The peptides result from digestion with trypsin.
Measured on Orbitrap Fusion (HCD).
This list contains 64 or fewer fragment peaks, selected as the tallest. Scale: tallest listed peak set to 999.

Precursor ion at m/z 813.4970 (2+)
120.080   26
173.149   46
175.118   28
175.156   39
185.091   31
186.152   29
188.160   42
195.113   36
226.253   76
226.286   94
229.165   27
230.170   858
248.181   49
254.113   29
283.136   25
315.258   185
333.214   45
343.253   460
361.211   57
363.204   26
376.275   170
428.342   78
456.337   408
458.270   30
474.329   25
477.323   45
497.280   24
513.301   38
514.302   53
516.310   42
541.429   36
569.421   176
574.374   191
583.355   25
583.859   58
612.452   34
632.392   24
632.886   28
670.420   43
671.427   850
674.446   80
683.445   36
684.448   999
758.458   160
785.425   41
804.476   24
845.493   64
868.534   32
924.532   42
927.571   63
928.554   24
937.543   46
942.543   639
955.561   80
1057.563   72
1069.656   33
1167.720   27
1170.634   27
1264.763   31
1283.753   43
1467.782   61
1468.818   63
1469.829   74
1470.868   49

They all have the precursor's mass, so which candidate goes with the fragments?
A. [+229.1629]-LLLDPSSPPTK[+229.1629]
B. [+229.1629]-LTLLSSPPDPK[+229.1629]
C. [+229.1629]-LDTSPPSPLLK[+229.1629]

(A)

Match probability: 99%
Assignments: int. PS (185.091) | int. PP (195.113) | cleaved tag (230.170) | a1 (315.258) | b1 (343.253) | y1 (376.275) | a2 (428.342) | b2 (456.337) | y2 (477.323) | a3 (541.429) | b3 (569.421) | y3 (574.374) | y4 (671.427) | b4 (684.448) | y5 (758.458) | y6 (845.493) | b6 (868.534) | y7-H2O (924.532) | a7 (927.571) | b7-H2O (937.543) | y7 (942.543) | b7 (955.561) | y8 (1057.563)